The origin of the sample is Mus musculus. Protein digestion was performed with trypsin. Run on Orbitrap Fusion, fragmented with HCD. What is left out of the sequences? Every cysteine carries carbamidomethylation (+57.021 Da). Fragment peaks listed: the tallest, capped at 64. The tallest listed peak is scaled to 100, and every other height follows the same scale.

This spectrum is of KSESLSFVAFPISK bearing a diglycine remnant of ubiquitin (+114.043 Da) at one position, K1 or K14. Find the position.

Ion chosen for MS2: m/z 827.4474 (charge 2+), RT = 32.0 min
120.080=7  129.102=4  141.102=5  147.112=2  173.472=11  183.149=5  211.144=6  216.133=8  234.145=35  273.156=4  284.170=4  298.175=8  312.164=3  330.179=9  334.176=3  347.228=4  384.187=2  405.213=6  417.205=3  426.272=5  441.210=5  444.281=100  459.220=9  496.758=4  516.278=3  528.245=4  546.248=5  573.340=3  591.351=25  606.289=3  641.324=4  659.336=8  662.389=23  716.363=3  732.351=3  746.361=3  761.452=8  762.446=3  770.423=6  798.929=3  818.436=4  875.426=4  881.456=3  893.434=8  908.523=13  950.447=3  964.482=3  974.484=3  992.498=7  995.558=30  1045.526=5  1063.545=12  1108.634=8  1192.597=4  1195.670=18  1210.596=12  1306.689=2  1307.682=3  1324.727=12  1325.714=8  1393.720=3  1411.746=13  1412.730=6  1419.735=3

There is a fit between y2 at 234.145, y4 at 444.281 and y9 at 995.558 and K1, and none between y2 at 234.145, y4 at 444.281 and y9 at 995.558 and K14. Position of the modification: K1. Written out: K[GG]SESLSFVAFPISK.

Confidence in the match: firm
Assignments:
m/z 120.080: Imm-F
m/z 129.102: y1-18
m/z 147.112: y1
m/z 183.149: int. PI-28
m/z 211.144: int. PI
m/z 216.133: y2-18
m/z 234.145: y2
m/z 298.175: int. PIS
m/z 312.164: b2-18
m/z 330.179: b2
m/z 334.176: int. SFV
m/z 347.228: y3
m/z 405.213: int. SFVA
m/z 426.272: y4-18
m/z 441.210: b3-18
m/z 444.281: y4
m/z 459.220: b3
m/z 496.758: b8(2+)
m/z 528.245: b4-18
m/z 546.248: b4
m/z 573.340: y5-18
m/z 591.351: y5
m/z 641.324: b5-18
m/z 659.336: b5
m/z 662.389: y6
m/z 746.361: b6
m/z 761.452: y7
m/z 818.436: prec-18(2+)
m/z 875.426: b7-18
m/z 893.434: b7
m/z 908.523: y8
m/z 974.484: b8-18
m/z 992.498: b8
m/z 995.558: y9
m/z 1045.526: b9-18
m/z 1063.545: b9
m/z 1108.634: y10
m/z 1192.597: b10-18
m/z 1195.670: y11
m/z 1210.596: b10
m/z 1306.689: y12-18
m/z 1307.682: b11
m/z 1324.727: y12
m/z 1393.720: y13-18
m/z 1411.746: y13